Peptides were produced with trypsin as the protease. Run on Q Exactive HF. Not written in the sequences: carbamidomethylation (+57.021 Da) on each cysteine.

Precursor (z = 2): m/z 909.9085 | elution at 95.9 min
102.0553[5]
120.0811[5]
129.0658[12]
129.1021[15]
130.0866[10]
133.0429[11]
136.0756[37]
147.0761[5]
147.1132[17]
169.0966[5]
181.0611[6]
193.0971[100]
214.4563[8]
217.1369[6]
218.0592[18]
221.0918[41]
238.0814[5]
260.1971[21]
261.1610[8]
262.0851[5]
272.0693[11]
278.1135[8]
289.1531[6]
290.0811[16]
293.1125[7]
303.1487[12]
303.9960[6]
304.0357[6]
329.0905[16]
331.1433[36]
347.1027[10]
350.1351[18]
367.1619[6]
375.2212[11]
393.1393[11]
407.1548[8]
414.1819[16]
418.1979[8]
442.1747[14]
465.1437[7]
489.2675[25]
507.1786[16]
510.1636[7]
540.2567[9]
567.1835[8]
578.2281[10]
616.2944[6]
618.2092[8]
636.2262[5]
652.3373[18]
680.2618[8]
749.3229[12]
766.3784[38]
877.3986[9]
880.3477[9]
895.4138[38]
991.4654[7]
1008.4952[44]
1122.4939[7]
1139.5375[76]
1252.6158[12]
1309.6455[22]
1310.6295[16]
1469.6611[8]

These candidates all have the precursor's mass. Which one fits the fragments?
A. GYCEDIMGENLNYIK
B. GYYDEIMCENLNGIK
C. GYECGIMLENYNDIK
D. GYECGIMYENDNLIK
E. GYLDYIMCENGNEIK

C, sequence GYECGIMLENYNDIK.

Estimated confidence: 0.99
Fragment matches:
102.0553 imm E
129.1021 y1-H2O
130.0866 y1-NH3
133.0429 imm C(cam)
136.0756 imm Y
147.1132 y1
193.0971 a2
218.0592 int. CG
221.0918 b2
260.1971 y2
262.0851 int. EC-CO
272.0693 int. EC-H2O
278.1135 int. NY
290.0811 int. EC
293.1125 int. YE
329.0905 int. ECG-H2O
331.1433 int. CGI
347.1027 int. ECG
350.1351 b3
375.2212 y3
393.1393 int. YND
407.1548 int. ENY
489.2675 y4
507.1786 int. NYND
510.1636 b4
567.1835 b5
652.3373 y5
680.2618 b6
766.3784 y6
877.3986 y7-H2O
895.4138 y7
991.4654 y8-NH3
1008.4952 y8
1122.4939 y9-NH3
1139.5375 y9
1252.6158 y10
1309.6455 y11
1469.6611 y12